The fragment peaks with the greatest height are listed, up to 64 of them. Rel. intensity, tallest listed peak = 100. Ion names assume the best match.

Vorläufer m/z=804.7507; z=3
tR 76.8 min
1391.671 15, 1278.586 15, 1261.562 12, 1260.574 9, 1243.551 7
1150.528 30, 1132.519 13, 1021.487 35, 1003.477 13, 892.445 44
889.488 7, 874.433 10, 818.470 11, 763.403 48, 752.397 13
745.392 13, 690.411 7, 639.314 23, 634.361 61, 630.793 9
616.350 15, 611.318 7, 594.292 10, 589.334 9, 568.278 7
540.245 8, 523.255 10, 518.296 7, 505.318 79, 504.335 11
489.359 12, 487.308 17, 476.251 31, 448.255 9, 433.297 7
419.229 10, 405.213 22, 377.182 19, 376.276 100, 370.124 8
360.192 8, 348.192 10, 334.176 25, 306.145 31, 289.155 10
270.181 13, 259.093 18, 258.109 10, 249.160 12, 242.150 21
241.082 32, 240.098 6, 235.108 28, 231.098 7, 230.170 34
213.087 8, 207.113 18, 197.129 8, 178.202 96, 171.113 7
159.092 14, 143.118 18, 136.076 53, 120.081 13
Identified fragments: y1 (376.276), y2 (505.318), y3 (634.361), imm(Y) (136.076), y4 (763.403), y5 (892.445), y6 (1021.487), intact tag (230.170), int EE-18 (241.082), int YAA (306.145), b5 (476.251), y7 (1150.528), int YA (235.108), b3 (334.176), b6 (639.314), b4 (405.213), int LQ (242.150), a2 (143.118), int EE (259.093), int YA-28 (207.113), y2-18 (487.308), y8 (1278.586), y9 (1391.671), y3-18 (616.350), y4-18 (745.392), b7 (752.397), y6-18 (1003.477), int LGV (270.181), y7-18 (1132.519), y8-17 (1261.562), int AAYI (419.229), int AYI (348.192), y5-18 (874.433), int QE (258.109), y8-18 (1260.574), y8-18(2+) (630.793), a5 (448.255), int EE-28 (231.098), b2 (171.113), a6 (611.318), int QE-18 (240.098)
Assignment: AVYAAYILGVLQEEEEEEK[TMT6plex], probability 99%
Formula: C106[13C]4H171N22[15N]O37 | Precursor mass error: -0.3 ppm | Bond coverage: 15 of 18 | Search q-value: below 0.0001 | Species: Mus musculus | Neutral mass: 2411.230 Da | Stretches of unproven order: A1-V2, L8-V10

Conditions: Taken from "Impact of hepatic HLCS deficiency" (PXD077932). organism=Mus musculus. The proteins underwent trypsin digestion. The measurements used Orbitrap Fusion Lumos as the mass spectrometer and HCD for fragmentation.